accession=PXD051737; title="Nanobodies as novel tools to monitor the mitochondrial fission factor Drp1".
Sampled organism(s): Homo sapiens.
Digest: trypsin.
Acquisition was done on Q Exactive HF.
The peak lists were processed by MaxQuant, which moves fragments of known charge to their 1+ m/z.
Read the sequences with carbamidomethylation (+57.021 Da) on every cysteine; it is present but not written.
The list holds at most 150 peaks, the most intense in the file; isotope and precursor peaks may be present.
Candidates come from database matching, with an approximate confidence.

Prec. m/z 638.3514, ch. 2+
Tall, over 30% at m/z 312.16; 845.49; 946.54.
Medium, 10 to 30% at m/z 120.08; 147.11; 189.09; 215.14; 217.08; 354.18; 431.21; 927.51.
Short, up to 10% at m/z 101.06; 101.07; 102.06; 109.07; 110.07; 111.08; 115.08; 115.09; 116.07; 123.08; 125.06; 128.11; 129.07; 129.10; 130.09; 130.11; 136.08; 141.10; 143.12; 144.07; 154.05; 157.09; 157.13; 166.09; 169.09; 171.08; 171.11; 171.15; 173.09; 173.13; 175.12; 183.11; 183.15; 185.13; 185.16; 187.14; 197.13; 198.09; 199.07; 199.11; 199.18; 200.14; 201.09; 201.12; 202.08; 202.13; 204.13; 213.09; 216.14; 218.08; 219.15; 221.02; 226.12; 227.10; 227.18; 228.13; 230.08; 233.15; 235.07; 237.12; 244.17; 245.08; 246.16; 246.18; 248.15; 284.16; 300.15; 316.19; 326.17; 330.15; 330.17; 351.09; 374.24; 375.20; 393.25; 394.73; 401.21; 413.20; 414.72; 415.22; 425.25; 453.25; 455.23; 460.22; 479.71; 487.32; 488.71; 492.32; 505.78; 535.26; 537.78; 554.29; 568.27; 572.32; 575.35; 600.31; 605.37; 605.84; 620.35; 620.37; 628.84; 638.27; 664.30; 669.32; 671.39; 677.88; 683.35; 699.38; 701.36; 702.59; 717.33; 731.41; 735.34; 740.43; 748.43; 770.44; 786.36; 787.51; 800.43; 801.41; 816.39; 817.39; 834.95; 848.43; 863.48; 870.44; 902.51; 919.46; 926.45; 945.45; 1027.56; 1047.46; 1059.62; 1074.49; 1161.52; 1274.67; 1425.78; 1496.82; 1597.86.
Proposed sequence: DTITPQQVFVK
Confidence in the match: 0.99
Other contenders: none in contention
Mods: none | Chemical formula: C58H94N14O18 | Theoretical neutral mass: 1274.6871 Da | Precursor mass error: +0.9 ppm | Intensity explained: 60% | Bonds covered: 9 of 10 | Protein: Protein PALS2 (PALS2, Q9NZW5) | Location: 211-221 | Neutral mass: 1274.688 Da | Residues the ladder does not order: D1-T2
Ion assignments: 147.11 -> y1 | 246.18 -> y2 | 393.25 -> y3 | 492.32 -> y4 | 620.37 -> y5 | 748.43 -> y6 | 845.49 -> y7 | 946.54 -> y8 | 1059.62 -> y9 | 217.08 -> b2 | 330.17 -> b3 | 431.21 -> b4 | 129.10 -> y1-H2O | 130.09 -> y1-NH3 | 731.41 -> y6-NH3 | 572.32 -> y10-NH3²⁺ | 199.07 -> b2-H2O | 312.16 -> b3-H2O | 413.20 -> b4-H2O | 189.09 -> a2 | 171.11 -> internal TP-CO | 187.14 -> internal TI-CO | 197.13 -> internal TI-H2O | 199.11 -> internal TP | 200.14 -> internal QV-CO | 215.14 -> internal TI | 226.12 -> internal PQ | 228.13 -> internal QV | 316.19 -> internal TIT | 354.18 -> internal PQQ | 375.20 -> internal QVF | 453.25 -> internal PQQV | 455.23 -> internal TPQQ | 600.31 -> internal PQQVF | 699.38 -> internal PQQVFV | 101.07 -> imm(Q) | 120.08 -> imm(F) | 130.11 -> y1-H2O+i | 216.14 -> internal TI+i | 218.08 -> b2+i